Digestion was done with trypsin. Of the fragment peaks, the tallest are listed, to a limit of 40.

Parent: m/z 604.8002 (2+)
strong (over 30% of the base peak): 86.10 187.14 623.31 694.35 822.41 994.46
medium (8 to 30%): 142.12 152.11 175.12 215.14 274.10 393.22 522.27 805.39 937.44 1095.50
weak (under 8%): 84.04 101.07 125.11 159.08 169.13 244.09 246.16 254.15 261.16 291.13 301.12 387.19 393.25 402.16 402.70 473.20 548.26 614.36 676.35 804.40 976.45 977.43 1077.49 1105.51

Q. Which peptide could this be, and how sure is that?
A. LTGDQATEFAR [firm, 99%]

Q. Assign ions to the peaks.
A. 84.04 = imm E-H2O, 86.10 = imm L/I, 101.07 = imm Q, 159.08 = TG internal, 175.12 = y1, 187.14 = a2, 215.14 = b2, 244.09 = DQ internal, 246.16 = y2, 254.15 = b3-H2O, 274.10 = TGD internal, 301.12 = GDQ internal, 387.19 = b4, 393.22 = y3, 402.16 = TGDQ internal, 402.70 = y7-H2O^2, 522.27 = y4, 548.26 = y10^2, 623.31 = y5, 676.35 = y6-H2O, 694.35 = y6, 804.40 = y7-H2O, 805.39 = y7-NH3, 822.41 = y7, 937.44 = y8, 976.45 = y9-H2O, 977.43 = y9-NH3, 994.46 = y9, 1077.49 = y10-H2O, 1095.50 = y10